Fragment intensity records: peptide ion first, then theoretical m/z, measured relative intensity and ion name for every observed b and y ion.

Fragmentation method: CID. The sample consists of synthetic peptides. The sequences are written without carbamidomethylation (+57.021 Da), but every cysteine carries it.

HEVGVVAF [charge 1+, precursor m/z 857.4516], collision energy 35
267.109 | 50 b(2)
366.177 | 80 b(3)
423.199 | 70 b(4)
492.282 | 20 y(5)
522.267 | 509 b(5)
591.350 | 140 y(6)
621.336 | 999 b(6)
692.373 | 969 b(7)
720.393 | 30 y(7)

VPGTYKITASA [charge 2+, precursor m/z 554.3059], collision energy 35
177.087 | 20 y(2)
197.128 | 20 b(2)
349.172 | 10 y(4)
355.198 | 20 b(4)
456.245 | 20 y(9)++
462.256 | 10 y(5)
466.266 | 30 b(9)++
504.772 | 999 y(10)++
509.782 | 60 b(10)++
518.261 | 50 b(5)
590.351 | 30 y(6)
646.356 | 20 b(6)
753.414 | 70 y(7)
759.440 | 30 b(7)
854.462 | 20 y(8)
860.488 | 30 b(8)
911.483 | 160 y(9)
931.525 | 70 b(9)
1008.536 | 30 y(10)

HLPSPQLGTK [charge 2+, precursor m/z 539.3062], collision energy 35
251.150 | 400 b(2)
470.777 | 30 y(9)++
827.462 | 999 y(8)
940.546 | 20 y(9)